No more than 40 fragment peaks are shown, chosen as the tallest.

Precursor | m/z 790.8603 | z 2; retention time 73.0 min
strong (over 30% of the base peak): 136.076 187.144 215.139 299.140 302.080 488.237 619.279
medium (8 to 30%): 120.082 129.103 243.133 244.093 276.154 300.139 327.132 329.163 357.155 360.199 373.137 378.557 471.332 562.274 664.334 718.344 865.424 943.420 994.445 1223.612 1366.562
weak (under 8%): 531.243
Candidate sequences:
1. TLENEEFVMPDEK [99%]
Mods: none
Chemical formula: C68H105N15O26S
Monoisotopic mass: 1579.7076 Da
Precursor mass error: -1.0 ppm
Explained intensity: 61%
Cleavages seen: 7 of 12
Taxon: Liquorilactobacillus hordei
Annotation:
120.082,immonium F
129.103,y(1)-H2O
187.144,a(2)
215.139,b(2)
243.133,internal LE
244.093,internal EN
276.154,y(2)
373.137,internal ENE
488.237,y(4)
619.279,y(5)
718.344,y(6)
865.424,y(7)
994.445,y(8)
1366.562,y(11)

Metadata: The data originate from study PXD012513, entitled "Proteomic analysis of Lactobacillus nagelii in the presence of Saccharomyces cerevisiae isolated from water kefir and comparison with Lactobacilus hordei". Enzyme: trypsin. Which instrument and fragmentation? Q Exactive HF and HCD.